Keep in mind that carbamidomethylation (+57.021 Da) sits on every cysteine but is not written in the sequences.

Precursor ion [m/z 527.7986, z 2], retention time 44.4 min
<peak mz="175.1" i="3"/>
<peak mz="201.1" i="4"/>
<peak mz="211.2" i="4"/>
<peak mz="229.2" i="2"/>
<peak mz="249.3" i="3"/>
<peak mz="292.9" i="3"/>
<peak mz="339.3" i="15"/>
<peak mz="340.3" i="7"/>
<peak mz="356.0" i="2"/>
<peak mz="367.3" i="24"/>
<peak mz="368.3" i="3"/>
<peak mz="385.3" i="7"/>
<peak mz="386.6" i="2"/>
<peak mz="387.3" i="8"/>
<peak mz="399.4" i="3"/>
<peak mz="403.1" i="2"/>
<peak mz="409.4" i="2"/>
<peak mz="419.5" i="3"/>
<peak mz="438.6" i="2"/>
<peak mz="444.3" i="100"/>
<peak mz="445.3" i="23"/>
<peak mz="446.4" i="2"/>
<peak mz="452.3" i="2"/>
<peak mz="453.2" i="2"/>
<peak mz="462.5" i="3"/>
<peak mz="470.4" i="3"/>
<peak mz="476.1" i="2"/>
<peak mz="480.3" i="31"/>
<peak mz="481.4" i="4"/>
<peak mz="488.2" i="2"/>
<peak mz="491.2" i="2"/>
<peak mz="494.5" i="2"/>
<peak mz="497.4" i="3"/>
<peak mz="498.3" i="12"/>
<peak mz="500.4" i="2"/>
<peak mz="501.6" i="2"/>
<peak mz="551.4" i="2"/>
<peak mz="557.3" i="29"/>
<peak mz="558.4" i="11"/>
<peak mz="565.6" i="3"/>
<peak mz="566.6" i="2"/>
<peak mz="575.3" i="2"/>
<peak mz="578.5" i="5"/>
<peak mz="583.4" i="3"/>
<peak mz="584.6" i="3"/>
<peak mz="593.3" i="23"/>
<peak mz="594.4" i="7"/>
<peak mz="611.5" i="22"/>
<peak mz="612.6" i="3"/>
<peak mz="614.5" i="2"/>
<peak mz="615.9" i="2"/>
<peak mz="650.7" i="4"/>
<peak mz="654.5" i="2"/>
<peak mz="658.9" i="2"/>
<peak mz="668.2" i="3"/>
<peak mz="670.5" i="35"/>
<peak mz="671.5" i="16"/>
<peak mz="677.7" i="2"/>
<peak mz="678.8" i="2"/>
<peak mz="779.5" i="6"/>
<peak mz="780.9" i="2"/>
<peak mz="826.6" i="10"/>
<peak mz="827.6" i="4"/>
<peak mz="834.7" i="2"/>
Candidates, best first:
* EVGVLIGPDR: high
Modifications: none
Explained intensity: 77%
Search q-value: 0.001
Protein: Profilin (PFN3, K4IWU4)
Residues: 47-56
Stretches of unproven order: E1-V2, G3-V4, P8-D9
Fragment annotation: 175.1 = y1, 387.3 = y3, 444.3 = y4, 557.3 = y5, 670.5 = y6, 826.6 = y8, 229.2 = b2, 385.3 = b4, 498.3 = b5, 611.5 = b6, 211.2 = b2-H2O, 367.3 = b4-H2O, 480.3 = b5-H2O, 593.3 = b6-H2O, 201.1 = a2, 470.4 = a5, 583.4 = a6, 445.3 = y4 iso1, 481.4 = b5-H2O iso1, 558.4 = y5 iso1, 594.4 = b6-H2O iso1, 612.6 = b6 iso1, 671.5 = y6 iso1, 827.6 = y8 iso1

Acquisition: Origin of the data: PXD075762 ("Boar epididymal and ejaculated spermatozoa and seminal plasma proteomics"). The biological source of the sample is Sus scrofa domesticus. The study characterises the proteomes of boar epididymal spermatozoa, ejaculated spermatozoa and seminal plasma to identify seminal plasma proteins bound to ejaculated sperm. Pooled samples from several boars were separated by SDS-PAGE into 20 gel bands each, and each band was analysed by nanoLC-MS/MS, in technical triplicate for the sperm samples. Experimental condition: strain: Pietrain; material: ejaculated spermatozoa; health: mature fertile; fraction: gel band 18; extract: SDS extraction, SDS-PAGE in-gel tryptic digest. Digest: trypsin. The mass spectrometer used was LTQ Orbitrap Velos, with CID as the fragmentation method. Low-resolution MS/MS; allow 0.5 m/z on fragment masses.